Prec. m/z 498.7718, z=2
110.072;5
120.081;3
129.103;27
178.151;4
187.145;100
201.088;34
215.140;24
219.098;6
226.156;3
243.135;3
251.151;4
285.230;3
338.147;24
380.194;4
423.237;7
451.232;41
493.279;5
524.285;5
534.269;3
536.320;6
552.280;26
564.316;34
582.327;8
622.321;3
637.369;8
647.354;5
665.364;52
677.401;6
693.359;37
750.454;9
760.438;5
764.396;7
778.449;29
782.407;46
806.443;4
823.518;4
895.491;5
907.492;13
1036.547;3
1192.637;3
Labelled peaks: 110.072 = H immonium, 187.145 = a2, 201.088 = y2-H2O, 215.140 = b2, 219.098 = y2, 243.135 = IE internal, 251.151 = HI internal, 338.147 = AEH internal, 380.194 = EHI internal, 451.232 = LAEH internal, 493.279 = EHII internal, 524.285 = a5, 534.269 = b5-H2O, 552.280 = b5, 564.316 = y5-H2O, 582.327 = y5, 637.369 = a6, 647.354 = b6-H2O, 665.364 = b6, 693.359 = y6-H2O, 750.454 = a7, 760.438 = b7-H2O, 764.396 = y7-H2O, 778.449 = b7, 782.407 = y7, 895.491 = y8, 907.492 = b8
Putative IDs:
- TLAEHIIEA	0.99
Modifications: none | Calculated mass: 995.5288 Da | Mass error: +0.3 ppm | Cleavages seen: 7 of 8 | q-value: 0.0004 | Source protein: Calmodulin-binding transcription activator 1 (CAMTA1, Q9Y6Y1) | Protein positions: 1399-1407 | Organism: Homo sapiens | Precursor neutral mass: 995.529 Da

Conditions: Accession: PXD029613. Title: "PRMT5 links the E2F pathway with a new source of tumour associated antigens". Sample organism: Homo sapiens. Sample details: strain: HCT116; material: colon cancer cells. The samples were not digested with a protease. Note that the instrument was Orbitrap Fusion Lumos.